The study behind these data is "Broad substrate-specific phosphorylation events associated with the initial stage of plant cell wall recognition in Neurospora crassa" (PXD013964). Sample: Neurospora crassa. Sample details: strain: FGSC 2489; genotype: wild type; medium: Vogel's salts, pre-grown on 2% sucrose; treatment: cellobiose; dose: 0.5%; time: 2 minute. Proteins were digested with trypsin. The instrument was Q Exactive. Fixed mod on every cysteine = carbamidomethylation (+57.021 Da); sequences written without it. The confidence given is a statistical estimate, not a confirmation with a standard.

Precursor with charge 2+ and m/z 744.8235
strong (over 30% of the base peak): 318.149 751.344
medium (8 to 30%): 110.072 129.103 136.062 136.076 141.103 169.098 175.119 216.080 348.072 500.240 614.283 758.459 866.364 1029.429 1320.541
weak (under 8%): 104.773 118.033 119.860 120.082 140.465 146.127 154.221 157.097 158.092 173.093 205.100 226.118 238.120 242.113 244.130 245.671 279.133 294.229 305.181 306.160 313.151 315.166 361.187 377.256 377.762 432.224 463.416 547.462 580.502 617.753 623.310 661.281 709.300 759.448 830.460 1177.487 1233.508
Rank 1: APSGFYDHNGHMR
Assignment confidence: 99%
PTMs: none; Elemental formula: C64H89N21O19S; Monoisotopic mass: 1487.6364 Da; Mass error: -2.7 ppm; Share of listed intensity explained: 44%; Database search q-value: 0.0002; Precursor neutral mass: 1487.632 Da
Explained peaks:
  751.34 y6
  141.10 a2
  169.10 b2
  866.36 y7
  1029.43 y8
  175.12 y1
  110.07 Imm-H
  1320.54 y11
  614.28 y5
  136.08 Imm-Y
  500.24 y4
  120.08 Imm-F
  313.15 b4
  1233.51 y10
  242.11 internal-PSG
  709.30 y12++
  306.16 y2
  238.12 b3-H2O
  158.09 y1-NH3